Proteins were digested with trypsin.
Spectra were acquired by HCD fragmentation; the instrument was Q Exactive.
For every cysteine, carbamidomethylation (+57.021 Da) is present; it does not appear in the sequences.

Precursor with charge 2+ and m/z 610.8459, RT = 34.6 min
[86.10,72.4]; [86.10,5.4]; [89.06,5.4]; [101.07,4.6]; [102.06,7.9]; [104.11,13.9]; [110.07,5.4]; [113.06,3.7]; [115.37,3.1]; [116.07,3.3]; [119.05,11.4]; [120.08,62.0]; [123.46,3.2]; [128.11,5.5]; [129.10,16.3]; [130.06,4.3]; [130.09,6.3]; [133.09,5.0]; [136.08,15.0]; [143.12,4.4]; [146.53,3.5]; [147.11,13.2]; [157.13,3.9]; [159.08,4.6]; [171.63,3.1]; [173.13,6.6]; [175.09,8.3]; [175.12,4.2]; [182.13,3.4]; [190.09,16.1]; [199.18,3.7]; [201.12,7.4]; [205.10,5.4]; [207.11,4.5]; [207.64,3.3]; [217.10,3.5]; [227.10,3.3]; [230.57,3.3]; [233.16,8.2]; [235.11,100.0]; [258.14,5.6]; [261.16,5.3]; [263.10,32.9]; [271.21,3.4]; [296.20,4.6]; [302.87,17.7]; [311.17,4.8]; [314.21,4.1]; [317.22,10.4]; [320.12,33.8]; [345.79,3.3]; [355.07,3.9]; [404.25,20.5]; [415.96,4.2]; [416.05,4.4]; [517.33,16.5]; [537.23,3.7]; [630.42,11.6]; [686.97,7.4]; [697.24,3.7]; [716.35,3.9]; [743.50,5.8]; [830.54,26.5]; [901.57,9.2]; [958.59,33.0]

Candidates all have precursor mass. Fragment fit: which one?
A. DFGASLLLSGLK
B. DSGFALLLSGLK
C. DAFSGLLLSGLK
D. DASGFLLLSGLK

A

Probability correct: 99%
Marked peaks:
* 86.10 = imm. L/I
* 120.08 = imm. F
* 129.10 = y1-H2O
* 130.09 = y1-NH3
* 147.11 = y1
* 159.08 = int(AS)
* 173.13 = int(SL-CO)
* 201.12 = int(SL)
* 205.10 = int(FG)
* 235.11 = a2
* 258.14 = int(LSG)
* 263.10 = b2
* 296.20 = int(SLL-H2O)
* 314.21 = int(SLL)
* 317.22 = y3
* 320.12 = b3
* 404.25 = y4
* 517.33 = y5
* 630.42 = y6
* 743.50 = y7
* 830.54 = y8
* 901.57 = y9
* 958.59 = y10